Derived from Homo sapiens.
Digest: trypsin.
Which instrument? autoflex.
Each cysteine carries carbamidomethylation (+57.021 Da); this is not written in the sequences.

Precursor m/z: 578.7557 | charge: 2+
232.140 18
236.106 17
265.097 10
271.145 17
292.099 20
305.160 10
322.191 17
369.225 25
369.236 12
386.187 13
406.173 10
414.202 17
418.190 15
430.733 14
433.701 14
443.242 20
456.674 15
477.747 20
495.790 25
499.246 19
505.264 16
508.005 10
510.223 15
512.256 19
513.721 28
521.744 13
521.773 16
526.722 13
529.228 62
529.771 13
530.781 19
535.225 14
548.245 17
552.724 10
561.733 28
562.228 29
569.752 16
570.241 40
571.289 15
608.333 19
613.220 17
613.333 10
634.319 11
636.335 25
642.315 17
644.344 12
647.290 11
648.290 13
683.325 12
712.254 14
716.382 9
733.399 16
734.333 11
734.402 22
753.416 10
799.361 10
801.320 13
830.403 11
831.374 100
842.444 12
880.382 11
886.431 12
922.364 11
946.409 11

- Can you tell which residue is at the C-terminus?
  Residue: arginine (R).

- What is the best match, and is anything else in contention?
  NPNPSPT(+79.97)PPR - probable, 95%

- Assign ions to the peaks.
  369.225  y3
406.173  b4-17
510.223  b5
521.744  y9^2+
529.771  p-98^2+
569.752  p-18^2+
570.241  p-17^2+
636.335  y6-98
647.290  y5
733.399  y7-98
734.333  y6
831.374  y7

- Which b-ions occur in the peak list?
  b5.